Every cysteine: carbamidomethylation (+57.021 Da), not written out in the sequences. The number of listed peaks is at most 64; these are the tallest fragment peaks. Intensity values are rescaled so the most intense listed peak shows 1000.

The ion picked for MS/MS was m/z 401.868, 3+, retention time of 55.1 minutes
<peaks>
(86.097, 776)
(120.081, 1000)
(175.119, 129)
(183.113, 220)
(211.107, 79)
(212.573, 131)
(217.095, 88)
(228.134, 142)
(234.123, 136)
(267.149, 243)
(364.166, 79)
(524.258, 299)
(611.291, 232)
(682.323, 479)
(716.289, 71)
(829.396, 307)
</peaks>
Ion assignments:
Imm-F	120.08
Imm-L/I	86.10
y6+	682.32
y7+	829.40
y4+	524.26
y5+	611.29
b2+	228.13
y1+	175.12
b2-NH3+	211.11
Interpretation: LNFFASPHDR (0.99)
PTMs: none
Theoretical neutral mass: 1202.5833 Da
Matched intensity: 78%
Backbone bonds with an ion: 6 of 9
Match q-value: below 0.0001

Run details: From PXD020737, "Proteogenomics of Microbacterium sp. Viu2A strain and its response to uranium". Species: Microbacterium sp. Sample conditions: strain: Viu2A. Protease for the digest: trypsin. The instrument in this experiment was Q Exactive HF.